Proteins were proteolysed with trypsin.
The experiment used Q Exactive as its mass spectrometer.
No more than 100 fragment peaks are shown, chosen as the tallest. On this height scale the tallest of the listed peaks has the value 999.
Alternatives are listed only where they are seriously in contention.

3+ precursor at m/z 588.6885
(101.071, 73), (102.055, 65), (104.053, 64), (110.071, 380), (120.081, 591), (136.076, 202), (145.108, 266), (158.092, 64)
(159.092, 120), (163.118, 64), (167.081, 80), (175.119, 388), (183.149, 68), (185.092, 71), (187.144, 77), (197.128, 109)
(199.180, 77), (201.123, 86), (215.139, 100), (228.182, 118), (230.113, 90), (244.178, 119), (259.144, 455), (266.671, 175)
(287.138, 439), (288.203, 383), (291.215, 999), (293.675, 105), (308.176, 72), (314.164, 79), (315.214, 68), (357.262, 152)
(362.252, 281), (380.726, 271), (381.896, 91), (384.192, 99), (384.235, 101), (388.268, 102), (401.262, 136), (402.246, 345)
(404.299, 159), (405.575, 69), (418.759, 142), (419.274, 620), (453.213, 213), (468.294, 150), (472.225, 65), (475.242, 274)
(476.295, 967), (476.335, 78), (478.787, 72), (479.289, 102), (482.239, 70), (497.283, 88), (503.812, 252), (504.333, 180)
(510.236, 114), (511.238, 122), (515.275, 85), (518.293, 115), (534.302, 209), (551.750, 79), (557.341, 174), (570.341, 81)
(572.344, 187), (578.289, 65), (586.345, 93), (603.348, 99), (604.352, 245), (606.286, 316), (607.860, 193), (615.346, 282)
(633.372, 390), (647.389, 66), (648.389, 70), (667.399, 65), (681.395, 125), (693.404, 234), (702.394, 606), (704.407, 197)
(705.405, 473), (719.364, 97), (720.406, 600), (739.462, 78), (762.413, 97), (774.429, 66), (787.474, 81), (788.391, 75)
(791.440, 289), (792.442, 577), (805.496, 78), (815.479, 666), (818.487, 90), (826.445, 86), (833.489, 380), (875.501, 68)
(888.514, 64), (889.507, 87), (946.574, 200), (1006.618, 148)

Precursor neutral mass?
Mass (neutral) 1763.044 Da, computed as (m/z − 1.00728) × 3.

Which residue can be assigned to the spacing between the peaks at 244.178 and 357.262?
They sit 113.084 apart, and that matches leucine or isoleucine (L/I) (residue mass 113.084).

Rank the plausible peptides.
[iTRAQ4plex]-VLFESLLLTQGGAK[iTRAQ4plex]
Posterior probability: 0.99

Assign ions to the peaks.
291.215 = y1 | 362.252 = y2 | 419.274 = y3 | 476.295 = y4 | 604.352 = y5 | 705.405 = y6 | 818.487 = y7 | 704.407 = y12^2 | 244.178 = b1 | 357.262 = b2 | 504.333 = b3 | 633.372 = b4 | 720.406 = b5 | 833.489 = b6 | 946.574 = b7 | 401.262 = y3-H2O | 402.246 = y3-NH3 | 557.341 = y10-H2O^2 | 702.394 = b5-H2O | 815.479 = b6-H2O | 476.335 = a3 | 805.496 = a6 | 187.144 = internal-LT-CO | 197.128 = internal-LT-H2O | 201.123 = internal-SL | 215.139 = internal-LT | 230.113 = internal-TQ | 287.138 = internal-TQG | 101.071 = Imm-Q | 102.055 = Imm-E | 120.081 = Imm-F | 145.108 = tag ion

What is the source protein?
Dynein axonemal heavy chain 12 (Dnah12, Q3V0Q1), residues 2786 to 2799.